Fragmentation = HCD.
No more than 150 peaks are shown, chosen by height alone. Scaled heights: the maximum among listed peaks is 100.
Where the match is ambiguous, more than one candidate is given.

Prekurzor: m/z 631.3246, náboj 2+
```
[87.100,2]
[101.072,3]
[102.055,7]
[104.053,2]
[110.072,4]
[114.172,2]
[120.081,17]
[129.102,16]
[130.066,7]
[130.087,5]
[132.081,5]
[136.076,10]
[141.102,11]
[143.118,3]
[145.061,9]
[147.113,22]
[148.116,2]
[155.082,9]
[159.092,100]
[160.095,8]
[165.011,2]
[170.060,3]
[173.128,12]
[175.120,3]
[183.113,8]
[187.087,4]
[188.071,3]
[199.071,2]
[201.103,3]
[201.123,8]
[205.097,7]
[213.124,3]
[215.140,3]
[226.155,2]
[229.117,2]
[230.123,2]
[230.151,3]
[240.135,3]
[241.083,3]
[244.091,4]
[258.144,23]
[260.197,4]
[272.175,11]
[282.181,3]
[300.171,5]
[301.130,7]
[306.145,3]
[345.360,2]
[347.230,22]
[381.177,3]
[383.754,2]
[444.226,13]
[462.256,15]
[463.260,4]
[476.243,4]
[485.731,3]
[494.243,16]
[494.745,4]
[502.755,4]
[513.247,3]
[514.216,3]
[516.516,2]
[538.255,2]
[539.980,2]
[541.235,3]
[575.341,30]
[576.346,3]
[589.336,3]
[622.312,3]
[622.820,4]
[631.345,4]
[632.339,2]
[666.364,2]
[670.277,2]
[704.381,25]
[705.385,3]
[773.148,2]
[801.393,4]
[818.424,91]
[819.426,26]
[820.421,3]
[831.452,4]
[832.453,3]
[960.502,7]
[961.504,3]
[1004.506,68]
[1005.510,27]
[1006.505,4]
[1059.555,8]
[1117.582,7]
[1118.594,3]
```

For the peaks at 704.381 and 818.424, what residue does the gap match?
The observed gap, 114.043, agrees with the residue mass of asparagine (N), 114.043.

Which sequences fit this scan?
SGLWNELDSLK, almost certain, 99%

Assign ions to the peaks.
159.092 [W immonium]; 818.424 [y7]; 1004.506 [y8]; 575.341 [y5]; 1005.510 [y8 isotope]; 819.426 [y7 isotope]; 704.381 [y6]; 258.144 [b3]; 347.230 [y3]; 147.113 [y1]; 129.102 [y1-18]; 494.243 [y8-17^2+]; 462.256 [y4]; 444.226 [b4]; 173.128 [internal SL-28]; 272.175 [internal LW-28]; 145.061 [b2]; 160.095 [W immonium isotope]; 201.123 [internal SL]; 183.113 [internal SL-18]; 301.130 [internal WN]; 102.055 [E immonium]; 1117.582 [y9]; 130.087 [y1-17]; 300.171 [internal LW]; 502.755 [y8^2+]; 801.393 [y7-17]; 494.745 [y8-17^2+ isotope]; 260.197 [y2]; 244.091 [internal NE]; 1006.505 [y8 2nd isotope]; 463.260 [y4 isotope]; 576.346 [y5 isotope]; 541.235 [b5-17]; 705.385 [y6 isotope]; 240.135 [b3-18]; 1118.594 [y9 isotope]; 230.151 [a3]; 670.277 [b6-17]; 229.117 [internal LD]; 148.116 [y1 isotope]

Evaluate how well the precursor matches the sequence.
theoretical_mz=631.3248; error=-0.3 ppm.

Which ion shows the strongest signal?
The ion at m/z 159.092 is W immonium, corresponding to the immonium ion of tryptophan.